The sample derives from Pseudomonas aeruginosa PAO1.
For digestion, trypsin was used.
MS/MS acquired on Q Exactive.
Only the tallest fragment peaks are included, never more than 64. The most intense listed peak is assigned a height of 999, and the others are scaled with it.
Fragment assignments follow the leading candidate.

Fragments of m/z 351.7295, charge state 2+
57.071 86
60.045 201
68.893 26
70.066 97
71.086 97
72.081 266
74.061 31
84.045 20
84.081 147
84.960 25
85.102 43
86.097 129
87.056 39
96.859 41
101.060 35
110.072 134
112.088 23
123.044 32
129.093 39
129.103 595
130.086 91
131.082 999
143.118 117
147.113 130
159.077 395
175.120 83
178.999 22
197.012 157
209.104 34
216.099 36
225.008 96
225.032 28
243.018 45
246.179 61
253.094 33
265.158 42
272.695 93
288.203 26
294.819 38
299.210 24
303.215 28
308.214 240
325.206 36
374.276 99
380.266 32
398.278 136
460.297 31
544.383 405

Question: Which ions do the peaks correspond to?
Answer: 147.113 is y1 +K; 246.179 is y2 +V; 374.276 is y3 +K; 544.383 is y5 +GI; 272.695 is y5^2+; 308.214 is y6^2+ +A; 159.077 is b2 +SA; 216.099 is b3 +G; 129.103 is y1-18; 130.086 is y1-17; 60.045 is a1; 131.082 is a2; 299.210 is int GIK; 398.278 is int GIKV; 72.081 is imm V; 84.081 is imm K-17; 86.097 is imm L/I

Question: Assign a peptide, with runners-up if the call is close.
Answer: SAGIKVK [very strong]

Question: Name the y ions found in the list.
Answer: y1, y2, y3, y5 and y6.

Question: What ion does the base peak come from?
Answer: For m/z 131.082, the assignment is a2: the first 2 residues (SA), charge 1+, minus CO.

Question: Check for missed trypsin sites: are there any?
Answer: missed=1; after K5.